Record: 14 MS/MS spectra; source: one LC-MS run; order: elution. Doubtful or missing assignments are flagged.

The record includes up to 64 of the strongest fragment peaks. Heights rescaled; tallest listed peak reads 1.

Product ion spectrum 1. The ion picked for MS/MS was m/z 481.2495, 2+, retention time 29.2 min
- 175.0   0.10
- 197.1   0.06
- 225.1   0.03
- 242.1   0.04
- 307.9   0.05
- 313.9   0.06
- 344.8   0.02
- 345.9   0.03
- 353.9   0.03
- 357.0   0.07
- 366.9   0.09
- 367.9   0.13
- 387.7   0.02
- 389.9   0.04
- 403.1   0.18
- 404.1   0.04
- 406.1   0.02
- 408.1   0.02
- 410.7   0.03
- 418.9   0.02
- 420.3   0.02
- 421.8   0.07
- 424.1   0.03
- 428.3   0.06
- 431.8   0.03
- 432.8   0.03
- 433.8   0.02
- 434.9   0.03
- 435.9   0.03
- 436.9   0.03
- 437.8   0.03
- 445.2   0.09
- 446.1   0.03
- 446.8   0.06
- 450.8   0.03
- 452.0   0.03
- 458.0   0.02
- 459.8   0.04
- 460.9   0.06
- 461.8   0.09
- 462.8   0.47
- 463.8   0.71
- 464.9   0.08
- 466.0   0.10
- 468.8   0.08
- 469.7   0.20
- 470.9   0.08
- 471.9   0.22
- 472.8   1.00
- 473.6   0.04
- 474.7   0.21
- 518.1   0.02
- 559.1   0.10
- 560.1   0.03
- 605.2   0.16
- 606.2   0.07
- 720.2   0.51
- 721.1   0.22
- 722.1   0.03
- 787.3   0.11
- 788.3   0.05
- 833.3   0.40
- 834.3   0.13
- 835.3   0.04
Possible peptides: {"KIDSDLDR": "80%"}
Assigned peaks: y1 (175.0); y3 (403.1); y4 (518.1); y5 (605.2); y6 (720.2); y7 (833.3); b2 (242.1); b5 (559.1); b7 (787.3); b2-NH3 (225.1); p-H2O 2+ (471.9); y3 M+1 (404.1); b5 M+1 (560.1); y5 M+1 (606.2); y6 M+1 (721.1); b7 M+1 (788.3); y7 M+1 (834.3)

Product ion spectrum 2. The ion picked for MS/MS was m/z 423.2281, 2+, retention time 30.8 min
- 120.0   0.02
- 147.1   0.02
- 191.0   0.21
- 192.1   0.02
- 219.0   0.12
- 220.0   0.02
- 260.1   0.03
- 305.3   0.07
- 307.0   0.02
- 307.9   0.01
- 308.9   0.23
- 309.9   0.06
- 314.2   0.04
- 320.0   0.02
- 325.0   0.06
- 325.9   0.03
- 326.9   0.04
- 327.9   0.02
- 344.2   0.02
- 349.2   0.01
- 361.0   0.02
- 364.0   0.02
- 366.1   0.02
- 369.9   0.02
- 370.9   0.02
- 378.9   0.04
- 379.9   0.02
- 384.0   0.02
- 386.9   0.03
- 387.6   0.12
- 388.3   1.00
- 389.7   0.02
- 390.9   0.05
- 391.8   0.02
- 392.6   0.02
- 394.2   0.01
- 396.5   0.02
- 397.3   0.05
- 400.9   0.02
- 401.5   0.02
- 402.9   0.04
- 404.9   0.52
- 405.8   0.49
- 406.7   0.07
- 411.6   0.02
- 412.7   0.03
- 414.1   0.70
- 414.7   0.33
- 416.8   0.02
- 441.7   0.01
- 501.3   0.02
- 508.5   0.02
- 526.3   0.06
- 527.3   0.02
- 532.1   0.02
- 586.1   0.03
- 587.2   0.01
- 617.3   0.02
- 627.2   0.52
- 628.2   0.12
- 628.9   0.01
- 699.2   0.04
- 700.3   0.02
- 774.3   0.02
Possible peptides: {"AFTEHIK": "90%"}
Monoisotopic mass: 844.4443 Da
Cleavages seen: 6 of 6
Assigned peaks: y2 (260.1); y3 (397.3); y4 (526.3); y5 (627.2); y5 2+ (314.2); y6 2+ (387.6); b2 (219.0); b3 (320.0); b5 (586.1); b6 (699.2); a2 (191.0); p-H2O 2+ (414.1); immonium F (120.0); y4 M+1 (527.3); b5 M+1 (587.2); y5 M+1 (628.2); b6 M+1 (700.3)

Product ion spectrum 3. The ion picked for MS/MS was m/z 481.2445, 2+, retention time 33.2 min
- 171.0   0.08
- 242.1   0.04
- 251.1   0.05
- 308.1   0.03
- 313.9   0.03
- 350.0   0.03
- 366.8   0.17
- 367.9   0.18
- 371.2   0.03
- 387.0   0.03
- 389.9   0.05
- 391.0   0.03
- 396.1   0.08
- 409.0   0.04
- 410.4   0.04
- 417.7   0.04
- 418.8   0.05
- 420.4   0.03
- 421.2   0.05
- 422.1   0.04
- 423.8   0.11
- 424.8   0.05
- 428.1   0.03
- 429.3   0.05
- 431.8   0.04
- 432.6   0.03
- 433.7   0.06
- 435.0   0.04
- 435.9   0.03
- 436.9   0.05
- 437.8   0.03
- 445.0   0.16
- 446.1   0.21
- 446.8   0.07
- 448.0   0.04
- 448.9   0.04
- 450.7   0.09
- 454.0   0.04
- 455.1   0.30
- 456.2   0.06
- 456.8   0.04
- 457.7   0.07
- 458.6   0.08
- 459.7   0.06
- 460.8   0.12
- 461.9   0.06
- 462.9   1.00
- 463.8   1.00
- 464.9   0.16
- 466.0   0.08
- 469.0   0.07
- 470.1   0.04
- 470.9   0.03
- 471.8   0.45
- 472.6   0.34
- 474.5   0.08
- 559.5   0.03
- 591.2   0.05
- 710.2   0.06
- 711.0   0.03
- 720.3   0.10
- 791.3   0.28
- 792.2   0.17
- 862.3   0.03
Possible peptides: {"VAAESDLEK": "55%"}
Assigned peaks: y5 (591.2); y6 (720.3); y7 (791.3); y8 (862.3); b2 (171.0); b3 (242.1); p-H2O 2+ (471.8); y7 M+1 (792.2)

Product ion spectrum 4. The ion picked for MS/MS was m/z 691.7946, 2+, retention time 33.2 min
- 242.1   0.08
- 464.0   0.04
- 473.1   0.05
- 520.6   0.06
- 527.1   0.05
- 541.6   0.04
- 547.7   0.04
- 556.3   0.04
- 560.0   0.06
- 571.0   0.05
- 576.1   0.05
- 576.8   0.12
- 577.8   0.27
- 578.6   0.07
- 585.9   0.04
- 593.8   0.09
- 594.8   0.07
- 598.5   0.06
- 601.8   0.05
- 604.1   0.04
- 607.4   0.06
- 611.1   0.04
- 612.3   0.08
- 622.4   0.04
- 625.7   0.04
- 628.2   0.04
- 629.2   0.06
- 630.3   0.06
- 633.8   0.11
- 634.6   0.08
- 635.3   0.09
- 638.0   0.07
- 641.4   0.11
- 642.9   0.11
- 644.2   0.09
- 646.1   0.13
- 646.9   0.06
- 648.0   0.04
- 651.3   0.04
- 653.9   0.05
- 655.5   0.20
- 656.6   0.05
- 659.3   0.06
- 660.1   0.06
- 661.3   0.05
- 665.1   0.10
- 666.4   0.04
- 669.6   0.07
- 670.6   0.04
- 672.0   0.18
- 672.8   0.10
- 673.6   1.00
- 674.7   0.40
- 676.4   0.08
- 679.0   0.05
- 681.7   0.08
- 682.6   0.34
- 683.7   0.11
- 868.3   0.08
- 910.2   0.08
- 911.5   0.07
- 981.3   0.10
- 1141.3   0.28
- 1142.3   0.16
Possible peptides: {"LQC[Carbamidomethyl]AC[Carbamidomethyl]AEC[Carbamidomethyl]AATK": "50%"}
Assigned peaks: y8 (910.2); y9 (981.3); y10 (1141.3); y11 2+ (635.3); b2 (242.1); b4 (473.1); p-H2O 2+ (682.6); y10 M+1 (1142.3)

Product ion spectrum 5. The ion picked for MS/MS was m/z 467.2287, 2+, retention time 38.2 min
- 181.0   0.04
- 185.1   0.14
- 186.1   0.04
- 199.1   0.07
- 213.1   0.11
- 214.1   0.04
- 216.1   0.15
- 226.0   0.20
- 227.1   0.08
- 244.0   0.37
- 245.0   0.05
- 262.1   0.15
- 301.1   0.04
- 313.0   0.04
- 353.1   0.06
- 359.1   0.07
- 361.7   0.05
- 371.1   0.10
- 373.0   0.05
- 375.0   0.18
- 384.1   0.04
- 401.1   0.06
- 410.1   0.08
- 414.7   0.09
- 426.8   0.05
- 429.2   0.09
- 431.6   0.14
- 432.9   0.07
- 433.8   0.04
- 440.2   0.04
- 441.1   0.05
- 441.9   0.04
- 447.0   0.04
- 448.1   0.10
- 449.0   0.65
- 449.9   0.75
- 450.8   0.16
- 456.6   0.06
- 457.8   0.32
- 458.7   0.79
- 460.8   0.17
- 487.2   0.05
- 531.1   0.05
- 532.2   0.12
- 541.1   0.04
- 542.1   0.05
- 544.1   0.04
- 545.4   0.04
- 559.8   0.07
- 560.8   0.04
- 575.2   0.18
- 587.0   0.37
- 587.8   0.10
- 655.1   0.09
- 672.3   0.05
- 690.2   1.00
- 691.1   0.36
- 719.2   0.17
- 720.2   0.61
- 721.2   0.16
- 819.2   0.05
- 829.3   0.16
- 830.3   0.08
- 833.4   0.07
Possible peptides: {"NEDSIIDK": "85%"}
Monoisotopic mass: 932.4451 Da
Cleavages seen: 5 of 7
Assigned peaks: y2 (262.1); y3 (375.0); y5 (575.2); y6 (690.2); y7 (819.2); b2 (244.0); b3 (359.1); b2-H2O (226.0); b4-NH3 (429.2); b5-H2O (541.1); b5-NH3 (542.1); b6-NH3 (655.1); a2 (216.1); a5 (531.1); p-H2O 2+ (457.8); y6 M+1 (691.1)

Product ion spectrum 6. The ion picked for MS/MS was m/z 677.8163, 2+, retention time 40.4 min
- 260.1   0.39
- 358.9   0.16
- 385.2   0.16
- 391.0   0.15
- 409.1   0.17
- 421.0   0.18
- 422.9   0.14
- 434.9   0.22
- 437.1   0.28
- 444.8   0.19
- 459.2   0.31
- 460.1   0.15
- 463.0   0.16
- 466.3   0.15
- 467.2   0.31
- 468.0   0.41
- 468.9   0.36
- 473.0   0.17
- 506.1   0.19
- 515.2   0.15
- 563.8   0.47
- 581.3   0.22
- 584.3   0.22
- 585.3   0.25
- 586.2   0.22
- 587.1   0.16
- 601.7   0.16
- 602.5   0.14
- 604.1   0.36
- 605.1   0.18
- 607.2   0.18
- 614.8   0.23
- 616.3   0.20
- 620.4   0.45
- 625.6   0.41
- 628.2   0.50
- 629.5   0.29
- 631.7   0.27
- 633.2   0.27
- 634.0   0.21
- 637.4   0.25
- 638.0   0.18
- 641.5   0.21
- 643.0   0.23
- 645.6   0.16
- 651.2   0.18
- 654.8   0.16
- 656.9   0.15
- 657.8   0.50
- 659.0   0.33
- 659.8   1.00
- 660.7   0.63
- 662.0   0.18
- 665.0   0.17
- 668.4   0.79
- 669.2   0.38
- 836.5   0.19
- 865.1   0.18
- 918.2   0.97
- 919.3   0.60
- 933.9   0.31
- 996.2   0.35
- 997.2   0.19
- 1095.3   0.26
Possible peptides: unidentified

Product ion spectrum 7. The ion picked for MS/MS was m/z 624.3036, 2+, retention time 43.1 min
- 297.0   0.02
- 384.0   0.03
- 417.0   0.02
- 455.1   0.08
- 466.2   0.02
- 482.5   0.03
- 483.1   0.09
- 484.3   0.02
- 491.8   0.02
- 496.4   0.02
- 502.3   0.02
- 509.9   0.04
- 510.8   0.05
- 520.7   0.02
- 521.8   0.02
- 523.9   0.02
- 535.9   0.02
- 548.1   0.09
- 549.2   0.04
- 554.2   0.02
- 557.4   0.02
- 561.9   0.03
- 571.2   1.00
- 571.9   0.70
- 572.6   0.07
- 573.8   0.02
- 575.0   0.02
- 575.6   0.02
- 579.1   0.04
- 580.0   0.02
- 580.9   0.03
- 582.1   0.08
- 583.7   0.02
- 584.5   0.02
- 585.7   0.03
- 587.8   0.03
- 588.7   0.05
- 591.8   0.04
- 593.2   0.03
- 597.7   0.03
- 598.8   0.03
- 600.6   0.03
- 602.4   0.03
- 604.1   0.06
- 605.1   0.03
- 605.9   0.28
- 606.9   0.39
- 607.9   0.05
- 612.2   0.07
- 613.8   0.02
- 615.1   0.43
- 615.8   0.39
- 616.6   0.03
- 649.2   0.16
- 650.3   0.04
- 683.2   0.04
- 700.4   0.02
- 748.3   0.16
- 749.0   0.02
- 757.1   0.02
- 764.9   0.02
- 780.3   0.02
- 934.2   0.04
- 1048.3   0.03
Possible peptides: {"QANWVTGTQDK": "90%"}
Monoisotopic mass: 1246.5942 Da
Cleavages seen: 6 of 10
Assigned peaks: y5 (548.1); y6 (649.2); y7 (748.3); y8 (934.2); y9 (1048.3); b6 (700.4); b7 (757.1); b3-NH3 (297.0); b4-NH3 (483.1); b5-NH3 (582.1); b6-NH3 (683.2); p-H2O 2+ (615.1); b4-NH3 M+1 (484.3); y5 M+1 (549.2); y6 M+1 (650.3)

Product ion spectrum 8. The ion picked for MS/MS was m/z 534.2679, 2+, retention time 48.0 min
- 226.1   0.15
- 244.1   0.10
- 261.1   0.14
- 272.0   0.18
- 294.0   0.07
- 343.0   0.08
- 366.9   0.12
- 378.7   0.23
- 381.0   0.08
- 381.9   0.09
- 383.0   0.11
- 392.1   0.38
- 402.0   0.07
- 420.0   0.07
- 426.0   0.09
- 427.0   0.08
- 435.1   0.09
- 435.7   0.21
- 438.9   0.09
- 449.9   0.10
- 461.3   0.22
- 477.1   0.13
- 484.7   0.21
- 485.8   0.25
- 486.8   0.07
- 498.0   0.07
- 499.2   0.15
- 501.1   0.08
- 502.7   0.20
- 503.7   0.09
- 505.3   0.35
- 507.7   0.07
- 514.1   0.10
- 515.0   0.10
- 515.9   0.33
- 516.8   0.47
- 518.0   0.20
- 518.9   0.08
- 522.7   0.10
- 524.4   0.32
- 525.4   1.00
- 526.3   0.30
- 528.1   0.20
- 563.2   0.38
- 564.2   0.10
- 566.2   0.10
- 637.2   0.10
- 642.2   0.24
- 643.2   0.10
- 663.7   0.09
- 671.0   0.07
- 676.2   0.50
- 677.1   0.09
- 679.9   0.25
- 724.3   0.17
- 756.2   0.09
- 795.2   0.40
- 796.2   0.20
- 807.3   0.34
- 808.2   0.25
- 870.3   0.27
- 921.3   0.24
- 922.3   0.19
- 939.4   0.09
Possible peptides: {"SGDFRLMNK": "45%"}
Assigned peaks: y2 (261.1); y3 (392.1); y4 (505.3); b5 (563.2); b6 (676.2); b7 (807.3); b8 (921.3); y2-NH3 (244.1); p-H2O 2+ (525.4); b5 M+1 (564.2); b6 M+1 (677.1)

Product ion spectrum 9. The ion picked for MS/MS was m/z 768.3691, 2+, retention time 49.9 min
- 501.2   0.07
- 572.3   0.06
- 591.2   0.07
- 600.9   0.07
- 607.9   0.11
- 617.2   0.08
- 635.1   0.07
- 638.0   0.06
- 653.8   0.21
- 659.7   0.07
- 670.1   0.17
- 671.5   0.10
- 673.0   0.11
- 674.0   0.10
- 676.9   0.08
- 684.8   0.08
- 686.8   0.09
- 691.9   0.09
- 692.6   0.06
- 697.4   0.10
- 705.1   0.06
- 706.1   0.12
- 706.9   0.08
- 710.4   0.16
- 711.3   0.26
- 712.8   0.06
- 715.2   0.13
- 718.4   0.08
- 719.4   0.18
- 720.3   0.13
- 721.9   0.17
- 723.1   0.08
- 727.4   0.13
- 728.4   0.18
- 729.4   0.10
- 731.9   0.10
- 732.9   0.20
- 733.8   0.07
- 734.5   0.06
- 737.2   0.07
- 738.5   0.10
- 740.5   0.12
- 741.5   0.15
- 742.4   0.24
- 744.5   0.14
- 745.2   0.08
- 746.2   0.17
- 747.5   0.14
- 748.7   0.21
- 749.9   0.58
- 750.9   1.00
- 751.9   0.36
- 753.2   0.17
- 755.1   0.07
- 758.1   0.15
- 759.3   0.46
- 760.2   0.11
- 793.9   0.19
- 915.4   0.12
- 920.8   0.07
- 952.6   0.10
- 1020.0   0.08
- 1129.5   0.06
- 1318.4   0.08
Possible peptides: {"AAEAAQQLYDAGEAK": "45%"}
Assigned peaks: y7 (753.2); y13 2+ (697.4); y14 2+ (732.9); b13 (1318.4); y6-H2O (572.3); p-H2O 2+ (759.3)

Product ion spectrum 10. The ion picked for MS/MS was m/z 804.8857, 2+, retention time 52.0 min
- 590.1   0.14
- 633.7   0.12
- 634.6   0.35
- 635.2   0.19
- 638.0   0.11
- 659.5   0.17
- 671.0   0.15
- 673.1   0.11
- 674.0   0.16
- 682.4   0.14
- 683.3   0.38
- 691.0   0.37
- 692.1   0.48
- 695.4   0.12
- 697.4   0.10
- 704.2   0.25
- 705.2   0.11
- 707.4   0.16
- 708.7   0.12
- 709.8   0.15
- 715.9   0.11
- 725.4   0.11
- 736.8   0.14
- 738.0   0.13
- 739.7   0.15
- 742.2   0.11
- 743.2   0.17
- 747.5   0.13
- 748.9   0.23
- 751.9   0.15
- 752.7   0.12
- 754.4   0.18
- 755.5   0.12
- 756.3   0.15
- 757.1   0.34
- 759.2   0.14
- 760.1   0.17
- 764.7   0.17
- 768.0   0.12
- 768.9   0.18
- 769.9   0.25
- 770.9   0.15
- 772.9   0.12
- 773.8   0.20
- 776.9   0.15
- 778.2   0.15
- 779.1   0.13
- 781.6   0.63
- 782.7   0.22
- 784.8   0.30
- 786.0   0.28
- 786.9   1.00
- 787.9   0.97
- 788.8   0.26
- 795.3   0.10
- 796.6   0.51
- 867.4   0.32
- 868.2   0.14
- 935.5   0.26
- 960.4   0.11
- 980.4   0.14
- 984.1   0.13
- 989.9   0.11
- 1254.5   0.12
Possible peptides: {"ILQNC[Carbamidomethyl]LYNDQEAK": "60%"}
Assigned peaks: y6 (704.2); y7 (867.4); y8 (980.4); y10 (1254.5); y11 2+ (692.1); b6-NH3 (725.4); y6 M+1 (705.2); y7 M+1 (868.2)

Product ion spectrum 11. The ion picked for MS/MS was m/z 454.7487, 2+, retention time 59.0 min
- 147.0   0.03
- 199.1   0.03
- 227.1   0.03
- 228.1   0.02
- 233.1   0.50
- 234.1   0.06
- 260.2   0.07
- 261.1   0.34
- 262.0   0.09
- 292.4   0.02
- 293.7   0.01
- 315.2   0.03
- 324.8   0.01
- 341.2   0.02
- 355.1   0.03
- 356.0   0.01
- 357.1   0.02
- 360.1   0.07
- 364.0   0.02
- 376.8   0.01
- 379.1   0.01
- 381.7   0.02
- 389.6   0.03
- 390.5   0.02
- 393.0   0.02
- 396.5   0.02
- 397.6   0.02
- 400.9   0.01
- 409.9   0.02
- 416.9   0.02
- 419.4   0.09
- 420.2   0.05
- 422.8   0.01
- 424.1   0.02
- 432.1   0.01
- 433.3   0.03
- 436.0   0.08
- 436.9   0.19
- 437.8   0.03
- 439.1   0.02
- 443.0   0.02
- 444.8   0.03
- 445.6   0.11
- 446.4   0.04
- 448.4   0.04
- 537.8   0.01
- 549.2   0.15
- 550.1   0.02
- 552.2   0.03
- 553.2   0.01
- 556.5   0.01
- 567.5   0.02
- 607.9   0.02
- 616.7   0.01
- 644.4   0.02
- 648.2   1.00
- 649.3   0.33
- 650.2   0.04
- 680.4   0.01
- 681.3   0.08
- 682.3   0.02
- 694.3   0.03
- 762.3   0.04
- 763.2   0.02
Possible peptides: {"FIVC[Carbamidomethyl]ELK": "70%"}
Assigned peaks: y1 (147.0); y2 (260.2); y4 (549.2); y5 (648.2); b2 (261.1); b3 (360.1); b6 (762.3); a2 (233.1); p-H2O 2+ (445.6); y4 M+1 (550.1)

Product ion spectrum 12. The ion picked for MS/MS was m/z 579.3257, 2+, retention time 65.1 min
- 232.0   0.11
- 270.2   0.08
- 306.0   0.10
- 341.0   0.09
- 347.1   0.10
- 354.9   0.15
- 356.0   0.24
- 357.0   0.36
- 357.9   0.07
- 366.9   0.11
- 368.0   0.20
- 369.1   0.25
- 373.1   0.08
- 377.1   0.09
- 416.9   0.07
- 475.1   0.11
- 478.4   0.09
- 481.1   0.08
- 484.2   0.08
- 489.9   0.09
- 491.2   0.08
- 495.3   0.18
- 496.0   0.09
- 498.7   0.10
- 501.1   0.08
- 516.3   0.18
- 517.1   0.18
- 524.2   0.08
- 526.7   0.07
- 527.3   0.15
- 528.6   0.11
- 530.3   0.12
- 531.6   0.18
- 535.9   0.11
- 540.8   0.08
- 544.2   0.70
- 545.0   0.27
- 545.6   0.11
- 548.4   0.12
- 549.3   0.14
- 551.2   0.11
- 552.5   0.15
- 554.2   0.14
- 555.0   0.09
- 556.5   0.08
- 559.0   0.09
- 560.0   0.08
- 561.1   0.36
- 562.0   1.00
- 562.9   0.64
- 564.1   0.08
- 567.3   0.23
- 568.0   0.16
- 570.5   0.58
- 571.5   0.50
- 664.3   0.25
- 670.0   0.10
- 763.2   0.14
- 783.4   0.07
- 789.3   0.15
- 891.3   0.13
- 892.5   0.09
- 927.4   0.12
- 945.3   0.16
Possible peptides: {"VLGVNAINAMR": "85%"}
Monoisotopic mass: 1156.6387 Da
Cleavages seen: 7 of 10
Assigned peaks: y2 (306.0); y3 (377.1); y4 (491.2); y7 (789.3); y9 (945.3); b3 (270.2); b4 (369.1); b6 (554.2); p-H2O 2+ (570.5)

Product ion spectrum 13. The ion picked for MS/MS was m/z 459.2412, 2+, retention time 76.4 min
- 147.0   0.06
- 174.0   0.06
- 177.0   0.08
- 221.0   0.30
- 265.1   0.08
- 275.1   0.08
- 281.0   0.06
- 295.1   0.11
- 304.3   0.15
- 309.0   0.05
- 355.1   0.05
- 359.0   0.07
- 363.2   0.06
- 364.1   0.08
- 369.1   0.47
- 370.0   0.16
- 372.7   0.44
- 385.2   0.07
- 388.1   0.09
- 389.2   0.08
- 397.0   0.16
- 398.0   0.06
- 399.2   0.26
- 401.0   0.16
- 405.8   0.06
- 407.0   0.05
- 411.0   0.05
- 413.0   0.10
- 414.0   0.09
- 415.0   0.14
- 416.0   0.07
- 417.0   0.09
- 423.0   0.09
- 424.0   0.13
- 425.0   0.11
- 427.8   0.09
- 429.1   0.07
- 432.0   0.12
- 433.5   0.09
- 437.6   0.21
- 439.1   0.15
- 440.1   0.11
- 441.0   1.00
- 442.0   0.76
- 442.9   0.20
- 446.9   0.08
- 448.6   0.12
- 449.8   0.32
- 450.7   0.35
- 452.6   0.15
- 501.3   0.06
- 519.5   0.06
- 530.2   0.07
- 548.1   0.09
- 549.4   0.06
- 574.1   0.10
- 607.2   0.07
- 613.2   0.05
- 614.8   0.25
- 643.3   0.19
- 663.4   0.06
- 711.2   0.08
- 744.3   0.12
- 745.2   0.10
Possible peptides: {"[Acetyl]-MNELLQK": "45%"}
Assigned peaks: y1 (147.0); y2 (275.1); y3 (388.1); y4 (501.3); y6 (744.3); y6 2+ (372.7); b1 (174.0); b3 (417.0); b4 (530.2); b5 (643.3); b3-H2O (399.2); p-H2O 2+ (450.7)

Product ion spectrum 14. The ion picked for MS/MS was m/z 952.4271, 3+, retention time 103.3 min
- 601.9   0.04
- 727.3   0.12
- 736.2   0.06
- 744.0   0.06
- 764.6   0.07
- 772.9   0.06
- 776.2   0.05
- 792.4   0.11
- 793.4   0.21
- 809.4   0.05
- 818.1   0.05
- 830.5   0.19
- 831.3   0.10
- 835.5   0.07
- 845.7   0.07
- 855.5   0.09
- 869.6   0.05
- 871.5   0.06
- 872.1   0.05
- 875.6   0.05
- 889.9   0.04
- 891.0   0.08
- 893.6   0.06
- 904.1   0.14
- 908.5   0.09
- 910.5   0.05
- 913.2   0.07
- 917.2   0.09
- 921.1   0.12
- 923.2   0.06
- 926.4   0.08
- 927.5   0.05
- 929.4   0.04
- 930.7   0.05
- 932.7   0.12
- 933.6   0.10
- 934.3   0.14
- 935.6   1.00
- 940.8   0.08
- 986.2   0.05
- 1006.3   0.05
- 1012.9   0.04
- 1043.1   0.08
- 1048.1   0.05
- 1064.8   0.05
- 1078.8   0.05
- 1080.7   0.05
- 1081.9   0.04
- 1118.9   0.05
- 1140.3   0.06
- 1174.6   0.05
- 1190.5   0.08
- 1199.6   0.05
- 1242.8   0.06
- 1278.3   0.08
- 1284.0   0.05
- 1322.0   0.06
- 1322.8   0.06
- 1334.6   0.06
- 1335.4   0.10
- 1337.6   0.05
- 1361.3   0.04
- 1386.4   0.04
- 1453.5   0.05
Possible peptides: no confident match

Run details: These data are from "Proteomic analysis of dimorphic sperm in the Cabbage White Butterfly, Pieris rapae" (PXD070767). The sample was sourced from Pieris rapae rapae. The study characterizes the sperm proteome of the Cabbage White butterfly, comparing fertilizing eupyrene sperm with anucleate apyrene sperm. Sperm morphs were separated by panning from wild-caught adult males, pooled three males per biological replicate (six per morph), and analyzed label-free with technical replicates. The peptides result from digestion with trypsin. Instrument: Orbitrap Fusion Lumos (fragmentation by CID). Expect fragment mass errors of up to 0.5 m/z.